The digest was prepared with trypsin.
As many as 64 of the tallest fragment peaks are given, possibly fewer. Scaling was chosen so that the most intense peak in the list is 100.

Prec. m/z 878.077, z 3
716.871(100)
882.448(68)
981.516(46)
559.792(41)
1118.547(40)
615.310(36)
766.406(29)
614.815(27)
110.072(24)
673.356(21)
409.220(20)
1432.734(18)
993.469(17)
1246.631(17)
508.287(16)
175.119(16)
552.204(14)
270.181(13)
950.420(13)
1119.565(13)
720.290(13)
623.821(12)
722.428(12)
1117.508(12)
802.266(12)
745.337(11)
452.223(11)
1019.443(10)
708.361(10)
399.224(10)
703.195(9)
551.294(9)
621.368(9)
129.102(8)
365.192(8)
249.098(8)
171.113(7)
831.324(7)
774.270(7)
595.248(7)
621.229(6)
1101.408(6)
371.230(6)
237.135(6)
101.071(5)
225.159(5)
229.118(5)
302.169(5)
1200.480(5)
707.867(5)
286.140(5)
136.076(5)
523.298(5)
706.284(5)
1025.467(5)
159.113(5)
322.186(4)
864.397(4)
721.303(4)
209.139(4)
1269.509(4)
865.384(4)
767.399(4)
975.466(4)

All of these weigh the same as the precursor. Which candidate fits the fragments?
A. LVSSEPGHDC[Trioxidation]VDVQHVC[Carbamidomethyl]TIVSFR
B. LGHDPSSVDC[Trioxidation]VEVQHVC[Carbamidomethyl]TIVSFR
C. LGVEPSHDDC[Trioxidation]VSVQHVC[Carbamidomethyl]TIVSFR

Answer: C
A count of matched b and y ions gives 12 for A, 13 for B and 22 for C.

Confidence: very likely
Peak assignments: y1 (175.119), y2 (322.186), y3 (409.220), y4 (508.287), y5 (621.368), y7 (882.448), y8 (981.516), y9++ (559.792), y10 (1246.631), y10++ (623.821), y11++ (673.356), y12 (1432.734), y12++ (716.871), y13++ (766.406), y17++ (1025.467), y19++ (1117.508), b2 (171.113), b3 (270.181), b4 (399.224), b9 (950.420), b10 (1101.408), b11 (1200.480), y10-H2O++ (614.815), y10-NH3++ (615.310), y12-H2O++ (707.867), y12-NH3++ (708.361), b12-H2O (1269.509), a4 (371.230), int(HV-CO) (209.139), int(VE) (229.118), int(HV) (237.135), int(GVE) (286.140), int(VQH) (365.192), int(SVQH) (452.223), int(PSHDD) (552.204), int(PSHDDC[Trioxidation]) (703.195), imm(Q) (101.071), imm(H) (110.072)